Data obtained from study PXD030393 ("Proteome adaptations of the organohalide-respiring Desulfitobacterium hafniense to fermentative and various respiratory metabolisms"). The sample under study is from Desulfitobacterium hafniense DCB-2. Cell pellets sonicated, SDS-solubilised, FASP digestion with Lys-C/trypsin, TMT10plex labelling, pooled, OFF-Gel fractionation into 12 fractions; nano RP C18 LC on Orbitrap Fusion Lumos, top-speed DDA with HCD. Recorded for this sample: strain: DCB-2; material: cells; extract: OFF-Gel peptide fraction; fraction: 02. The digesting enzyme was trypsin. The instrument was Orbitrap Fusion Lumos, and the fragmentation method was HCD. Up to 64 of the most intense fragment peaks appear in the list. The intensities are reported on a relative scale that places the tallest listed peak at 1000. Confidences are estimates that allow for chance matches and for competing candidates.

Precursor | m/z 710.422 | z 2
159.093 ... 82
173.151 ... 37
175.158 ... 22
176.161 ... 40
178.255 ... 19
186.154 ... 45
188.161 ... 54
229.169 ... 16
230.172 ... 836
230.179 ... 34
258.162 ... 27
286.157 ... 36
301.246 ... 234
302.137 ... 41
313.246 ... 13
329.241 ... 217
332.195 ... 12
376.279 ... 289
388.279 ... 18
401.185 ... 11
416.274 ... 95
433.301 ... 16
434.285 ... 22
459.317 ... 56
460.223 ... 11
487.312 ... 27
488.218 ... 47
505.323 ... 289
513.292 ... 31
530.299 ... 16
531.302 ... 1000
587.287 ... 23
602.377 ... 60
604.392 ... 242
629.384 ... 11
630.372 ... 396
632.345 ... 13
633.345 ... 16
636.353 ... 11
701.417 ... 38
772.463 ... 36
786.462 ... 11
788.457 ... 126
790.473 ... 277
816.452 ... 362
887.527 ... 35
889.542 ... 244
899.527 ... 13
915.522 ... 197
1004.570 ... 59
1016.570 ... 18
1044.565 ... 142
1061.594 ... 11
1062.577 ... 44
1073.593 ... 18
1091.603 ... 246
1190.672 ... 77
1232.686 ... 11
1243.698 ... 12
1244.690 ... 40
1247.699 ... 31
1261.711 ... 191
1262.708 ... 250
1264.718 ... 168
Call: (+229.16)-VSDVWVEK(+229.16), almost certain, 99%
Elemental formula: C60[13C]8H108N12[15N]2O18
Calculated monoisotopic mass: 1418.8175 Da
Share of listed intensity explained: 81%
Cleavages seen: 7 of 7
Species: Desulfitobacterium hafniense
Measured neutral mass: 1418.829 Da
Order not shown by the fragments: none
Matched peaks:
W immonium: 159.093
tag ion: 230.172
VW-CO internal: 258.162
VW internal: 286.157
a1: 301.246
SDV internal: 302.137
b1: 329.241
y1: 376.279
a2: 388.279
DVW internal: 401.185
b2: 416.274
y2-H2O: 487.312
SDVW internal: 488.218
y2: 505.323
b3-H2O: 513.292
b3: 531.302
a4: 602.377
y3: 604.392
b4: 630.372
precursor-H2O(2+): 701.417
y4-H2O: 772.463
a5: 788.457
y4: 790.473
b5: 816.452
a6: 887.527
y5: 889.542
b6: 915.522
y6: 1004.570
a7: 1016.570
b7: 1044.565
y7-H2O: 1073.593
y7: 1091.603